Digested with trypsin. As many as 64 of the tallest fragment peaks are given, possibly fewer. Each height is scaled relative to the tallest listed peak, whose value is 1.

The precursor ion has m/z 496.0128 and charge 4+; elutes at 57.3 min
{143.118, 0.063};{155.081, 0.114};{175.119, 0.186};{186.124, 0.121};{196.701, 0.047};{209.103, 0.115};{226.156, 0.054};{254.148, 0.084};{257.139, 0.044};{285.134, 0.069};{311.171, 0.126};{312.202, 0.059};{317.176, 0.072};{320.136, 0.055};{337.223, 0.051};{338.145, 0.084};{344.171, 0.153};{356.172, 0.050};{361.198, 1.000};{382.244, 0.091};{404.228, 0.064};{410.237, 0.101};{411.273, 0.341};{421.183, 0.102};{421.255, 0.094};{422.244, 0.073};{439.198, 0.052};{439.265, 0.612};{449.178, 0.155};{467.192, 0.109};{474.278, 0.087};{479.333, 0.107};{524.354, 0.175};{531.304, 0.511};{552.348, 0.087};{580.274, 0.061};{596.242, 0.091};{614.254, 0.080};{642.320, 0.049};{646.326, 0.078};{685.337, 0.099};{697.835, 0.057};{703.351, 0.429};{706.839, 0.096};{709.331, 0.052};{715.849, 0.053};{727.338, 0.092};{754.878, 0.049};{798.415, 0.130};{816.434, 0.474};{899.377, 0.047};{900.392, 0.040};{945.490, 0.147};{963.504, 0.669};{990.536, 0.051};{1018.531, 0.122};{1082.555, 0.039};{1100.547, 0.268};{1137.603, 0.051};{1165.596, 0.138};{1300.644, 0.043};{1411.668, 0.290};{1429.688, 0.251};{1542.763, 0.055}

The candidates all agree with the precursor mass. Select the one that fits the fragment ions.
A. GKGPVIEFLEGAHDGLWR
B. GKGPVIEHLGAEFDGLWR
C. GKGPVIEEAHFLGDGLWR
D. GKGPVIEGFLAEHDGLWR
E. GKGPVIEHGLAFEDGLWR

Answer: C, GKGPVIEEAHFLGDGLWR. Per candidate, the matched b and y ions number 11 for A, 11 for B, 16 for C, 11 for D and 11 for E.

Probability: 0.99
Assignments:
155.081 → internal GP
175.119 → y1
186.124 → b2
209.103 → internal AH
254.148 → internal GPV
257.139 → internal HF-CO
285.134 → internal HF
320.136 → internal EAH-H2O
338.145 → internal EAH
344.171 → y2-NH3
356.172 → internal AHF
361.198 → y2
382.244 → internal KGPV
411.273 → a5
421.255 → b5-H2O
422.244 → b5-NH3
439.265 → b5
474.278 → y3
524.354 → a6
531.304 → y4
552.348 → b6
646.326 → y5
685.337 → y6-H2O
703.351 → y6
706.839 → y12-NH3(2+)
798.415 → y7-H2O
816.434 → y7
945.490 → y8-H2O
963.504 → y8
990.536 → a10
1018.531 → b10
1082.555 → y9-H2O
1137.603 → a11
1165.596 → b11
1300.644 → y11
1411.668 → y12-H2O
1429.688 → y12
1542.763 → y13